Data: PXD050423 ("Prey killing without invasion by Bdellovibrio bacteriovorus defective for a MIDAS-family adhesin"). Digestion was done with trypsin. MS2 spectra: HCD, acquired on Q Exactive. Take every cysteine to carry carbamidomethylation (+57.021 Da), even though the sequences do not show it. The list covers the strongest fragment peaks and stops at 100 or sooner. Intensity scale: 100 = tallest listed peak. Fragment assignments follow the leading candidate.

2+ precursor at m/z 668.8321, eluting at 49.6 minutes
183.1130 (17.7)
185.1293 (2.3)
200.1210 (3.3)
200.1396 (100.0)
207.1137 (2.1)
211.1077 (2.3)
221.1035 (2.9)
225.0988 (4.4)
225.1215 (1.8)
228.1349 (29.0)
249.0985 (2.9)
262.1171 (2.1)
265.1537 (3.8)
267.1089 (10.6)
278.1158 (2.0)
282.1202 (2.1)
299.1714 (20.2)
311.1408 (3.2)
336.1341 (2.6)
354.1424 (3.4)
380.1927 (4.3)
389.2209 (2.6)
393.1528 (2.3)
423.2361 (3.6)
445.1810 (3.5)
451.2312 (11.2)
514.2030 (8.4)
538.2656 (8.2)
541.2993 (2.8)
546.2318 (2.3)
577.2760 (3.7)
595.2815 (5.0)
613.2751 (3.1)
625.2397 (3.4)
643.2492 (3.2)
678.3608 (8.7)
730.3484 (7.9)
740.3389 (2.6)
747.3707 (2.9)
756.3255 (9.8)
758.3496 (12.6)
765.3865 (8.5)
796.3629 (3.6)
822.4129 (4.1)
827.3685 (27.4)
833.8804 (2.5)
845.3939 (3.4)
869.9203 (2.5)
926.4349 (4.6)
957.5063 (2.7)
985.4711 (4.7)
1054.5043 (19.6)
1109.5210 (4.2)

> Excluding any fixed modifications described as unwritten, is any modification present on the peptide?
The answer is no.

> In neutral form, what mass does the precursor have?
The calculation (m/z − 1.00728) × 2 returns 1335.650 Da.

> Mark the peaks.
internal-IA	185.13
a2	200.14
b2-NH3	211.11
internal-HS	225.10
b2	228.13
internal-EH-H2O	249.10
y2	265.15
internal-EH	267.11
internal-HSG	282.12
b3	299.17
internal-EHS	354.14
internal-IEH	380.19
internal-HSGY	445.18
internal-AIEH	451.23
b5	541.30
b11-H2O++	577.28
b6	678.36
b7-H2O	747.37
b7	765.39
y7	796.36
b8	822.41
b9	985.47
b10-H2O	1054.50
y10	1109.52

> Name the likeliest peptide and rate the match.
NIAIEHSGYSVF
Chance of being right: 99%
Competing matches: none found